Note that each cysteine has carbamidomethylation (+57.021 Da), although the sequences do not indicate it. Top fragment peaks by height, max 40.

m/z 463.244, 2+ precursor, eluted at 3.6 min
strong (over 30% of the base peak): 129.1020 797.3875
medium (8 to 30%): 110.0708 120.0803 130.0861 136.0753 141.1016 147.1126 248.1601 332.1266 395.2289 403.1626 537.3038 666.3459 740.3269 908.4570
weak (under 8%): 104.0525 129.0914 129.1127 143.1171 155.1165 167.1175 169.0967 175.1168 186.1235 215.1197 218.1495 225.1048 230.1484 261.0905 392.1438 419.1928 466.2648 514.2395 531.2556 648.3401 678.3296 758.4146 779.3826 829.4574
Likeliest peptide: KMEAAFTK (0.99)
Modifications: none; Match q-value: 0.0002; Measured neutral mass: 924.473 Da
Peak assignments: y1-H2O (129.10), y7 (797.39), y1 (147.11), y6 (666.35), y2 (248.16), y1-NH3 (130.09), y5 (537.30), Imm-F (120.08), int MEAA (403.16), y3 (395.23), int MEA (332.13), int EAAF (419.19), y4 (466.26), y2-H2O (230.15), y6-H2O (648.34), b6 (678.33), int ME (261.09), b5 (531.26), b7 (779.38), Imm-M (104.05), b5-NH3 (514.24)

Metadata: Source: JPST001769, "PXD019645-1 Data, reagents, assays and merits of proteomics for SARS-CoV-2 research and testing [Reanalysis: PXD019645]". Cleavage enzyme: trypsin. The peptides were measured on Orbitrap Fusion Lumos.